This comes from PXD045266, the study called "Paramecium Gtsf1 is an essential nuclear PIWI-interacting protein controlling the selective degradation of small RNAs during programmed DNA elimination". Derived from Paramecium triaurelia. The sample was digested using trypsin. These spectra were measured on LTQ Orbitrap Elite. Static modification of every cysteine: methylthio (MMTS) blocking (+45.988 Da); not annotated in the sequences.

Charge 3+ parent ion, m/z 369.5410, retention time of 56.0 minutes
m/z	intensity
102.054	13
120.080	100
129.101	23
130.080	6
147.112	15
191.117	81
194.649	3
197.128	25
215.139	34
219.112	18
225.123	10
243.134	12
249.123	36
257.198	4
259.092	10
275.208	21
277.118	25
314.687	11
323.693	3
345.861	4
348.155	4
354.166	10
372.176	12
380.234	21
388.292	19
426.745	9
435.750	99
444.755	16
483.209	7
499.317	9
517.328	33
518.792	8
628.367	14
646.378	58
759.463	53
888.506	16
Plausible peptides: {"AFEIEELKK": 0.50, "AFELEELKK": 0.50}
I/L variants: identical fragment masses.
Neutral mass: 1105.601 Da
Annotation for the first candidate:
mz,ion
102.054,imm E
120.080,imm F
129.101,y1-H2O
147.112,y1
191.117,a2
194.649,y3++
215.139,internal EI-CO
219.112,b2
225.123,internal EI-H2O
243.134,internal EI
249.123,internal FE-CO
257.198,y2-H2O
259.092,internal EE
275.208,y2
277.118,internal FE
314.687,y5-H2O++
323.693,y5++
345.861,y8+++
348.155,b3
354.166,internal EIE-H2O
372.176,internal EIE
380.234,y6++
388.292,y3
435.750,y7-H2O++
444.755,y7++
628.367,y5-H2O
646.378,y5
759.463,y6
888.506,y7